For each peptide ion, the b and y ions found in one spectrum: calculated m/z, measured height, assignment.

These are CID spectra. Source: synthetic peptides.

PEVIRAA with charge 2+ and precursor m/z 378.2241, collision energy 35
227.103 45 b_2
298.182 6 b_5++
317.193 7 y_3
326.171 14 b_3
333.700 8 b_6++
430.277 27 y_4
439.255 2 b_4
529.346 100 y_5
658.388 24 y_6

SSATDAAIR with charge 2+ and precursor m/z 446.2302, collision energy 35
175.071 42 b_2
246.108 9 b_3
288.203 28 y_2
323.680 2 y_6++
347.156 22 b_4
359.240 55 y_3
402.714 6 y_8++
430.277 37 y_4
462.183 13 b_5
533.220 8 b_6
545.304 56 y_5
604.257 16 b_7
646.352 73 y_6
717.389 100 y_7
804.421 2 y_8

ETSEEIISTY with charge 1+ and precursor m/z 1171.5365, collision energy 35
447.172 5 b_4
483.245 2 y_4
576.215 5 b_5
596.329 5 y_5
689.299 49 b_6
725.372 2 y_6
802.383 100 b_7
854.414 2 y_7
889.415 27 b_8
941.446 3 y_8
990.463 57 b_9